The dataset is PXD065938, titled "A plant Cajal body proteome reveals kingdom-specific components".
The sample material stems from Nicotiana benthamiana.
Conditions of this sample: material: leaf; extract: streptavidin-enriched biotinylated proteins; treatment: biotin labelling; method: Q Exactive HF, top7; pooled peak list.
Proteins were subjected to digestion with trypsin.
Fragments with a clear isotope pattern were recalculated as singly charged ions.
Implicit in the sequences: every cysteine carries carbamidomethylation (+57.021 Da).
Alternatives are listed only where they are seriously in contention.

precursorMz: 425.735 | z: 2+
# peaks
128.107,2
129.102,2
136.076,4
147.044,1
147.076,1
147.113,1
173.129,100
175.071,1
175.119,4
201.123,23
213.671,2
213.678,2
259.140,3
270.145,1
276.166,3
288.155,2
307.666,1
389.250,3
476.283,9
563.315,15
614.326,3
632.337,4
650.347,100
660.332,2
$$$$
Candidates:
* SLSSSITR 99%
PTMs: none
Elemental formula: C34H63N11O14
Matched intensity: 93%
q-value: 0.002
Labelled peaks:
175.119  y1
276.166  y2
389.250  y3
476.283  y4
563.315  y5
650.347  y6
201.123  b2
288.155  b3
259.140  y2-NH3
632.337  y6-H2O
270.145  b3-H2O
173.129  a2
147.076  int(SS-CO)
175.071  int(SS)